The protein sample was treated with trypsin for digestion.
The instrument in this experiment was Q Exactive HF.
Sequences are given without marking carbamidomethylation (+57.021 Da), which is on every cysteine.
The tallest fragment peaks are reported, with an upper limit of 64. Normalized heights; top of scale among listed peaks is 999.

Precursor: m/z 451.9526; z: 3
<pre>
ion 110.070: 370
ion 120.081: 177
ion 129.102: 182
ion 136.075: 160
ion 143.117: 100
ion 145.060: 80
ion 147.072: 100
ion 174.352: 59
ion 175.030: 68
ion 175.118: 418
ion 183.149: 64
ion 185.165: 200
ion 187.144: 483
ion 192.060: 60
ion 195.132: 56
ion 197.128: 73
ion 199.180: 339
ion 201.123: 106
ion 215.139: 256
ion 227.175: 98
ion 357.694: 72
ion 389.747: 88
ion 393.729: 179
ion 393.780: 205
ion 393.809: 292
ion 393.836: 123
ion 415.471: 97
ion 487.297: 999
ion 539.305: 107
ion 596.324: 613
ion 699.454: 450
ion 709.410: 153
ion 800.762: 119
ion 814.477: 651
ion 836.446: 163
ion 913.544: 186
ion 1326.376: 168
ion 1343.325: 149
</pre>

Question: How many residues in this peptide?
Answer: It has 12 residues.

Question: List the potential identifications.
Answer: LLTLVDLVPSKR, 99%

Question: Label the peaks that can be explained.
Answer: 175.118 = y1, 199.180 = a2, 227.175 = b2, 487.297 = y4, 699.454 = y6, 814.477 = y7, 913.544 = y8

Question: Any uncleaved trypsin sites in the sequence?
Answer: The enzyme failed to cut after K11, giving a count of 1.

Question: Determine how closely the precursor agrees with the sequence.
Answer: The mass error is -2.3 ppm, as the calculated m/z is 451.9537.

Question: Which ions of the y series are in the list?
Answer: y1, y4, y6, y7 and y8.